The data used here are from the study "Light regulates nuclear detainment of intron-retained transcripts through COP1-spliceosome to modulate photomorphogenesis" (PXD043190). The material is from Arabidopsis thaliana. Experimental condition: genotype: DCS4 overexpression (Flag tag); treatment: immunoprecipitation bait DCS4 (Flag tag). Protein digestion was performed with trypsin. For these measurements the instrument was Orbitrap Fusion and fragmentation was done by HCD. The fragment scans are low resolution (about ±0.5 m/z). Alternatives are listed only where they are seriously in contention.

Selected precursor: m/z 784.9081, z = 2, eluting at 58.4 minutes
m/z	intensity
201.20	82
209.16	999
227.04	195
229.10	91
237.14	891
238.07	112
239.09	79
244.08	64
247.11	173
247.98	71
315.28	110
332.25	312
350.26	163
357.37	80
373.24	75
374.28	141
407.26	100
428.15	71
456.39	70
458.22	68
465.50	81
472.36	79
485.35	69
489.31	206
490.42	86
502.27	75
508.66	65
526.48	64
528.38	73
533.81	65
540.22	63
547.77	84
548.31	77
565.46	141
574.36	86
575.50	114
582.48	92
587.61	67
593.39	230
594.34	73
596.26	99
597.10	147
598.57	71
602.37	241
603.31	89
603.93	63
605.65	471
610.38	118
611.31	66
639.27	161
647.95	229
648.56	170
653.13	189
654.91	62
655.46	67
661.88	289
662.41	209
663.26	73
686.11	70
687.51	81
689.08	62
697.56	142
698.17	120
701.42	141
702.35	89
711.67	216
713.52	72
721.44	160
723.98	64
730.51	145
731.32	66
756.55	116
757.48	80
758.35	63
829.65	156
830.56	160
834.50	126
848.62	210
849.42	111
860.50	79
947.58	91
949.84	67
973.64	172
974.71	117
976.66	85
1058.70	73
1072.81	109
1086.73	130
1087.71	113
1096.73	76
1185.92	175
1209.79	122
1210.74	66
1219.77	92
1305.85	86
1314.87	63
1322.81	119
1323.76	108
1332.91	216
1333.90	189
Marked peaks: 247.11 [y2+] | 976.66 [y8+] | 1219.77 [y10+] | 610.38 [y10++] | 237.14 [b2+] | 350.26 [b3+] | 407.26 [b4+] | 593.39 [b5+] | 721.44 [b6+] | 947.58 [b8+] | 605.65 [b10++] | 1322.81 [b11+] | 229.10 [y2-H2O+] | 458.22 [y4-NH3+] | 332.25 [b3-H2O+] | 209.16 [a2+] | 594.34 [b5+ M+1] | 1323.76 [b11+ M+1]
Potential peptides:
  HVLGWKPEFDLVE - very high
Modifications: none; Chemical formula: C75H109N17O20; Calculated mass: 1567.8035 Da; Explained intensity: 32%; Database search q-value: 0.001; Neutral mass: 1567.802 Da; Order not shown by the fragments: H1-V2, P7-E8, F9-D10, V12-E13